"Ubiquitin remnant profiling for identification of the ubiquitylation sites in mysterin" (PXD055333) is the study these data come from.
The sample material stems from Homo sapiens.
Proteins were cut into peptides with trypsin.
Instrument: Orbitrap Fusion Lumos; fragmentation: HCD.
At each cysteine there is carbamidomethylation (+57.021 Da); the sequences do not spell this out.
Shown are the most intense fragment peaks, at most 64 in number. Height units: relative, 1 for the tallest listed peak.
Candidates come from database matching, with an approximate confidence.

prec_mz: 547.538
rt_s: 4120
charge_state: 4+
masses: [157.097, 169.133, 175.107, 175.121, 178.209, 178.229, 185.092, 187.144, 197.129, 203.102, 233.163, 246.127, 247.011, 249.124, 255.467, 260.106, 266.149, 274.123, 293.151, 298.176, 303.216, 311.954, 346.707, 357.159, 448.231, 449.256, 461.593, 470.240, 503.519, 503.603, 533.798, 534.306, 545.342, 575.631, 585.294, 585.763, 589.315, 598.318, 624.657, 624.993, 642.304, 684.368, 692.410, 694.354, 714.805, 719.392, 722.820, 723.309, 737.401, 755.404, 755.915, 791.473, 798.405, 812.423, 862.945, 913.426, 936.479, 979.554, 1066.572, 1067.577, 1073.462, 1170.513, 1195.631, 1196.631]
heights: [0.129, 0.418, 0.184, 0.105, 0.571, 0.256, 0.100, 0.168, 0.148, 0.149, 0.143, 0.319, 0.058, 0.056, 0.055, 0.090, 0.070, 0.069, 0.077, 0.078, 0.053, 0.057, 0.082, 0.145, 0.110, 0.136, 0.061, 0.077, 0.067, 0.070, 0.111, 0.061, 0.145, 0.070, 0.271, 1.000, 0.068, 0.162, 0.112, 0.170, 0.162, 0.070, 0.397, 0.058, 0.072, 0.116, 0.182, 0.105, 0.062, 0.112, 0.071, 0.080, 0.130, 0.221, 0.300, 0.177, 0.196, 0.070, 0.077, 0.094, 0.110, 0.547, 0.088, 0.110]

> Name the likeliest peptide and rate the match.
TTIFTDAK(gg)ESSTVFELKR
ID confidence: 0.99

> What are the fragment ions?
175.121 y1 | 303.216 y2 | 545.342 y4 | 692.410 y5 | 346.707 y5^2 | 791.473 y6 | 298.176 y7^3 | 979.554 y8 | 1066.572 y9 | 533.798 y9^2 | 1195.631 y10 | 598.318 y10^2 | 719.392 y11^2 | 503.603 y12^3 | 812.423 y13^2 | 862.945 y14^2 | 575.631 y14^3 | 936.479 y15^2 | 624.657 y15^3 | 203.102 b2 | 589.315 y10-18^2 | 185.092 b2-18 | 175.107 a2 | 624.993 y15^3 iso1 | 1067.577 y9 iso1 | 1196.631 y10 iso1

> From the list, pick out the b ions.
b2.

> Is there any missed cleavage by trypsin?
Yes; the enzyme missed 1, after K17.